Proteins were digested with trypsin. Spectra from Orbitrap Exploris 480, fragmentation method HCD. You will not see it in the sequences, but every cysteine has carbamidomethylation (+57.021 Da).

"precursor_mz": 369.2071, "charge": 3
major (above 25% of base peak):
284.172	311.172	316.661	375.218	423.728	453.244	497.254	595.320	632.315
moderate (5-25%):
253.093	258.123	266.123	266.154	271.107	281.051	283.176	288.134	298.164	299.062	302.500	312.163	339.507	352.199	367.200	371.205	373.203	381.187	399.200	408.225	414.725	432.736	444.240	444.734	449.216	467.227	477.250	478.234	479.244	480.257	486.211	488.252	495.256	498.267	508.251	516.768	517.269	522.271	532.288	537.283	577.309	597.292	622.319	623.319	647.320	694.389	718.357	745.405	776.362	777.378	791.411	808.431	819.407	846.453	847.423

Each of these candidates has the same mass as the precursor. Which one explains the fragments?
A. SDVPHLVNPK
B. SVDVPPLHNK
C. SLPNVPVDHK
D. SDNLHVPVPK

Candidate C. Matched ions (b and y): 1 for A, 2 for B, 8 for C and 1 for D.

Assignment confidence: probable
Fragment matches:
- 284.172: y2
- 298.164: y5++
- 302.500: y8+++
- 311.172: int PNV
- 381.187: y3-H2O
- 399.200: y3
- 408.225: int PNVP
- 444.240: y8-H2O++
- 444.734: y8-NH3++
- 449.216: int PVDH
- 453.244: y8++
- 480.257: y4-H2O
- 498.267: y4
- 577.309: y5-H2O
- 595.320: y5
- 622.319: int PNVPVD
- 694.389: y6
- 791.411: y7-NH3
- 808.431: y7